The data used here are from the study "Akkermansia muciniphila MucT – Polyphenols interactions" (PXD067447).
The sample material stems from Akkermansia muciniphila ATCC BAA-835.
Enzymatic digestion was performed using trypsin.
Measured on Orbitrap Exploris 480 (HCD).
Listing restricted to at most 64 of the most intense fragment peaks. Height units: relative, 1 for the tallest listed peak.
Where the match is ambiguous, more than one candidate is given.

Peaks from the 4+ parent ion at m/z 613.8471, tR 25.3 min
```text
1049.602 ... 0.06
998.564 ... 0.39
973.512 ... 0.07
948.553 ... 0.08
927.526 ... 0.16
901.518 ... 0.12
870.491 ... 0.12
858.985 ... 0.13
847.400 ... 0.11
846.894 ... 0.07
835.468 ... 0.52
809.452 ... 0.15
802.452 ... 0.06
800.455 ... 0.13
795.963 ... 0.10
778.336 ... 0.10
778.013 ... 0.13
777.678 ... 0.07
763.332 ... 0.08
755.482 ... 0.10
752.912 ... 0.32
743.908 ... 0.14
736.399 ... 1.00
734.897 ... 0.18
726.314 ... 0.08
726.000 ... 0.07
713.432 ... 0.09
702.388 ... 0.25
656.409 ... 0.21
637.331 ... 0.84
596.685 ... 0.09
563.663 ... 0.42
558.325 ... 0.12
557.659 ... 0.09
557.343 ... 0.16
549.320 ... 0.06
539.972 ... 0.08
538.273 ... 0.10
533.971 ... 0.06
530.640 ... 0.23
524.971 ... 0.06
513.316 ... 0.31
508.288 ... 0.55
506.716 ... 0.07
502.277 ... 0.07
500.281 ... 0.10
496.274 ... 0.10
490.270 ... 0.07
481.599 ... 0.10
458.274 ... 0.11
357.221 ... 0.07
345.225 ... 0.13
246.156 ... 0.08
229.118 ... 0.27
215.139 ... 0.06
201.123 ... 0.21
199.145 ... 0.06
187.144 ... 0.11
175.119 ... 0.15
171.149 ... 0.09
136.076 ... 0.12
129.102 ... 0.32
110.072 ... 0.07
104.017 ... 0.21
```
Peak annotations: 175.12 -> y1, 246.16 -> y2, 345.23 -> y3, 508.29 -> y4, 637.33 -> y5, 736.40 -> y6, 835.47 -> y7, 948.55 -> y8, 1049.60 -> y9, 357.22 -> b3, 513.32 -> b5, 713.43 -> b7, 901.52 -> b9, 702.39 -> b13^2+, 752.91 -> b14^2+, 502.28 -> b14^3+, 809.45 -> b15^2+, 539.97 -> b15^3+, 858.99 -> b16^2+, 743.91 -> b14-18^2+, 171.15 -> int VV-28, 187.14 -> int TI-28, 199.15 -> int VV, 201.12 -> int VT, 215.14 -> int TI, 229.12 -> int VE, 136.08 -> imm. Y
Ranked matches:
1. TRVGVVTSTKMDKTIVVEYVAR - confident, 99%
Chemical formula: C107H186N30O33S
Calculated monoisotopic mass: 2451.3519 Da
Mass error: +3.0 ppm
Explained intensity: 56%
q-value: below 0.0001
Taxon: Akkermansia muciniphila
Residues whose order the peaks leave open: T1-V3, G4-V5, V6-T7, S8-T9, K10-K13